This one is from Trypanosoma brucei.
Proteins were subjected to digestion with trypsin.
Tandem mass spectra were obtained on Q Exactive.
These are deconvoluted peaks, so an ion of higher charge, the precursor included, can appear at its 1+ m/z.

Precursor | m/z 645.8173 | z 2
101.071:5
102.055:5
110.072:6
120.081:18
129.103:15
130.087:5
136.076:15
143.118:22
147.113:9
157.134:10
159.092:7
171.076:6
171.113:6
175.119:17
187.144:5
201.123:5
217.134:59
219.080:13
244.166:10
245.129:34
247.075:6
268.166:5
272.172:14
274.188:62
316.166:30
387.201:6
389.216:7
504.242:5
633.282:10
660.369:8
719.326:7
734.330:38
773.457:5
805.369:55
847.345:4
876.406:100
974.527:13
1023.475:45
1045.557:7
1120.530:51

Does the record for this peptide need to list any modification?
No, there is none to report.

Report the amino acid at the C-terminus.
That is arginine (R).

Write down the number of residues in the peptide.
12 residues long.

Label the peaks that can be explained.
ion	m/z
imm. E	102.055
imm. F	120.081
a2	143.118
b2	171.113
y1	175.119
internal-PF-28	217.134
internal-PF	245.129
b3	268.166
y2	274.188
internal-PFA	316.166
internal-PFAA	387.201
y3	389.216
y4	504.242
y5	633.282
y6	734.330
y7	805.369
y8	876.406
y9	1023.475
y10	1120.530

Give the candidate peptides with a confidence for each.
  GLPFAATEDDVR, 99%

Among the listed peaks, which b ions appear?
b2 and b3.

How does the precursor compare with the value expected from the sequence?
Error -4.0 ppm vs. calculated m/z 645.8199.

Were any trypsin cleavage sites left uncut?
None.

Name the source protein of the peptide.
Heterogeneous nuclear ribonucleoprotein H/F, putative (28H13.290, Q586X0), residues 125 to 136.